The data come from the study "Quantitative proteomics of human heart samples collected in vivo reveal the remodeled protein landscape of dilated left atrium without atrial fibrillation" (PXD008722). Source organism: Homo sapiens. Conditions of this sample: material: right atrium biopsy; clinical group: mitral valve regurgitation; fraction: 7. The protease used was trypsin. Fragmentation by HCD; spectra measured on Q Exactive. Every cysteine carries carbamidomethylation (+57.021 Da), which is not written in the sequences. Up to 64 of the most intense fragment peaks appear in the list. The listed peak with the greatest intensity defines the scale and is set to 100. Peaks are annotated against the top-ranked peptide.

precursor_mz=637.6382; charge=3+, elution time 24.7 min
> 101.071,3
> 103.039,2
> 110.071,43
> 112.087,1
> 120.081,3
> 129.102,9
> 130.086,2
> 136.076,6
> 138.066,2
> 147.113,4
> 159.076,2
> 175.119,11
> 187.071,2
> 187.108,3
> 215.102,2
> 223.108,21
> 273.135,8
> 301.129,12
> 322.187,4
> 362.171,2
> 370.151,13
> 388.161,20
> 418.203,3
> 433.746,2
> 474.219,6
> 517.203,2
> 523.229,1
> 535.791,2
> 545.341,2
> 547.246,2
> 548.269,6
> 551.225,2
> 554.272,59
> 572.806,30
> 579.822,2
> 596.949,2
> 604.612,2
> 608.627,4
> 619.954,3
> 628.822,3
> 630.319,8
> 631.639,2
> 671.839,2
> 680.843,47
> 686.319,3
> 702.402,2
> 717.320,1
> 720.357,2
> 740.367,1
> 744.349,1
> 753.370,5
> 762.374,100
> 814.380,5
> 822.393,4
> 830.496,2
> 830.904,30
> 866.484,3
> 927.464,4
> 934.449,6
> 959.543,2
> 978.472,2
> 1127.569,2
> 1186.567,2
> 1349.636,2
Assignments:
- y1, 175.119
- y3, 418.203
- y4, 547.246
- y9²⁺, 572.806
- y10²⁺, 630.319
- y11²⁺, 680.843
- y12²⁺, 762.374
- y13²⁺, 830.904
- y13³⁺, 554.272
- y14³⁺, 608.627
- b3, 388.161
- b4, 551.225
- y5-NH3, 686.319
- y6-NH3, 814.380
- y7-NH3, 927.464
- y9-NH3, 1127.569
- y11-H2O²⁺, 671.839
- y12-H2O²⁺, 753.370
- y13-NH3²⁺, 822.393
- b3-H2O, 370.151
- a2, 223.108
- a4, 523.229
- precursor-H2O³⁺, 631.639
- int. YH-CO, 273.135
- int. YH, 301.129
- int. HYTD, 517.203
- immonium Q, 101.071
- immonium H, 110.071
- immonium R-NH3, 112.087
- immonium Y, 136.076
ID: SYHYTDSLLQRENER, 0.99
Mass error: +0.5 ppm | Intensity explained: 83% | Protein: Synemin (SYNM, O15061) | Protein positions: 341-355 | Taxon: Homo sapiens | Order not fixed by the main ion series: S7-R11, N13-E14